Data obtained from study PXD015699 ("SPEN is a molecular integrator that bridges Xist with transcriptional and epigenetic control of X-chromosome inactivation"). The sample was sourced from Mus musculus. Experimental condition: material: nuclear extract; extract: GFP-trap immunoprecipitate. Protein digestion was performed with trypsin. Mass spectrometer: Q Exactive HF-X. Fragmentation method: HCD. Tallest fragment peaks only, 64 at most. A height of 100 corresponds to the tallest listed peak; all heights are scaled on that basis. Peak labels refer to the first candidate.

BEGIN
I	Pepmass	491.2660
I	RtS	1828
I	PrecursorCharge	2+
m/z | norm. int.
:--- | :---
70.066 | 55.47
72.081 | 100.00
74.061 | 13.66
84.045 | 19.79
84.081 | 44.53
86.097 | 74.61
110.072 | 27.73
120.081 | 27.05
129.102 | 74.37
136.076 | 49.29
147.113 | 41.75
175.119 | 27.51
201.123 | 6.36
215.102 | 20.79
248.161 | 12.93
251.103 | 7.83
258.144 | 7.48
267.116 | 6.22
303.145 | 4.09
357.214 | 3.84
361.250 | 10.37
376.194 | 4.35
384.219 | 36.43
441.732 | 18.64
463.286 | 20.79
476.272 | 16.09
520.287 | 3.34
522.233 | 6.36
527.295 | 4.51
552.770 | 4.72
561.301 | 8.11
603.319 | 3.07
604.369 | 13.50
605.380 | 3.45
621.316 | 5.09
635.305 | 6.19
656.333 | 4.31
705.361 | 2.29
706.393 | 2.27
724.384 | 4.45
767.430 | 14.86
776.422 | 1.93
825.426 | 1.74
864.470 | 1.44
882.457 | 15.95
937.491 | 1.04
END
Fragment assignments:
147.113: y1 +K
248.161: y2 +T
476.272: y4 +DI
604.369: y5 +K
767.430: y6 +Y
384.219: y6²⁺
882.457: y7 +D
441.732: y7²⁺
215.102: b2 +VD
129.102: y1-H2O
357.214: internal KDI
72.081: imm V
74.061: imm T
84.081: imm K-NH3
86.097: imm L/I
136.076: imm Y
Peptide matches:
1) VDYKDITK [near certain]
Modified residues: none
Molecular formula: C44H72N10O15
Monoisotopic mass: 980.5179 Da
Explained intensity: 66%
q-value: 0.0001
Order taken from the database: D5-I6